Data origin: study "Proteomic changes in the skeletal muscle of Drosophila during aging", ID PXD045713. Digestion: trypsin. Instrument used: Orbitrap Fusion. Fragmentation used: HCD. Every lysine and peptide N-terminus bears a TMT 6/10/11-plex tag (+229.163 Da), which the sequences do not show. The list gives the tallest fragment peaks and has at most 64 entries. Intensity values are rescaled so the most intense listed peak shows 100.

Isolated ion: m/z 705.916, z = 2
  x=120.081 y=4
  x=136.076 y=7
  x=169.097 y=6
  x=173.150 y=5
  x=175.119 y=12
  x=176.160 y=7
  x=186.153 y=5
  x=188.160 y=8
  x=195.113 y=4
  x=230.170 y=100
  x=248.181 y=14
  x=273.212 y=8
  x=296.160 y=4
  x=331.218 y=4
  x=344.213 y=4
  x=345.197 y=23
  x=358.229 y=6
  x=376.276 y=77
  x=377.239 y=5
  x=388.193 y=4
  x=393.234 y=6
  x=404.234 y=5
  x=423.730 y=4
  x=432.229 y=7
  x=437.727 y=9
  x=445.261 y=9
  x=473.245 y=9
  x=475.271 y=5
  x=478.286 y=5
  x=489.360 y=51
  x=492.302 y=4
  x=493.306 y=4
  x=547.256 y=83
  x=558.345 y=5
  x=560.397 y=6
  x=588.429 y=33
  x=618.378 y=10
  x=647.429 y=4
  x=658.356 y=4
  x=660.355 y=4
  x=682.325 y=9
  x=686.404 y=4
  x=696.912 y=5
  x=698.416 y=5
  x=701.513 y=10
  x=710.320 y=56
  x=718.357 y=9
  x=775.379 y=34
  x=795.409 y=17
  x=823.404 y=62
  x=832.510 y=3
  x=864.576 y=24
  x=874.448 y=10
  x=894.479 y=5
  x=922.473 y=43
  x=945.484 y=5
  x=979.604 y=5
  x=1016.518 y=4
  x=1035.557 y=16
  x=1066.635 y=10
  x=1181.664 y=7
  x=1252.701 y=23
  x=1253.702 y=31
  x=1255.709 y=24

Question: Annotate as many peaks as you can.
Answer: imm. Y = 136.08 | cleaved tag = 230.17 | b1+ = 345.20 | y1+ = 376.28 | a2+ = 404.23 | b2+ = 432.23 | y2+ = 489.36 | b3+ = 547.26 | y3+ = 588.43 | a4+ = 682.33 | parent-H2O++ = 696.91 | y4+ = 701.51 | b4+ = 710.32 | a5+ = 795.41 | b5+ = 823.40 | y5+ = 864.58 | a6+ = 894.48 | b6+ = 922.47 | y6+ = 979.60 | b7+ = 1035.56 | y7+ = 1066.64

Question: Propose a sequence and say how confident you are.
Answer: DSDYIVLK [confident]

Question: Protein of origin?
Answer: Cytochrome c oxidase assembly factor 7 homolog (Coa7, Q9W5N0), residues 187 to 194.

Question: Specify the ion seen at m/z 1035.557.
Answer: The ion at m/z 1035.557 is b7+, corresponding to the first 7 residues (DSDYIVL), charge 1+.

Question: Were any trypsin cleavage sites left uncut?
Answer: There are none.